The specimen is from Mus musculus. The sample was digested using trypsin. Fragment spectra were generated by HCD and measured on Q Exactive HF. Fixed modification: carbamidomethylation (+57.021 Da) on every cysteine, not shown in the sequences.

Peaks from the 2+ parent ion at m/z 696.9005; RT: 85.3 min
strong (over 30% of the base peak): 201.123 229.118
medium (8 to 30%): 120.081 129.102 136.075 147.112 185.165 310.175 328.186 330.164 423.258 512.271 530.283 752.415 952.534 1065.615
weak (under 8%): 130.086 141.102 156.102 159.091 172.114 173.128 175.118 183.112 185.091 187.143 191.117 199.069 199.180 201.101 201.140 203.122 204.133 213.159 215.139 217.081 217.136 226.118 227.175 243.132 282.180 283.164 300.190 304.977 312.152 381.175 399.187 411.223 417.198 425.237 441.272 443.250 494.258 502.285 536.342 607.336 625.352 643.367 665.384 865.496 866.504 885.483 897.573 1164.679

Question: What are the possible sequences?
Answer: DLVISLSEILYK - 0.99

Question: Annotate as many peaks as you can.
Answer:
147.11 y1
310.18 y2
423.26 y3
536.34 y4
665.38 y5
752.42 y6
865.50 y7
952.53 y8
1065.62 y9
1164.68 y10
229.12 b2
328.19 b3
441.27 b4
129.10 y1-H2O
130.09 y1-NH3
201.12 a2
300.19 a3
185.17 internal-LV-CO
199.07 internal-SE-H2O
199.18 internal-IL-CO
213.16 internal-LV
215.14 internal-EI-CO
217.08 internal-SE
227.18 internal-IL
243.13 internal-EI
312.15 internal-LSE-H2O
330.16 internal-LSE
417.20 internal-SLSE
443.25 internal-LSEI
136.08 imm Y
866.50 y7 isotope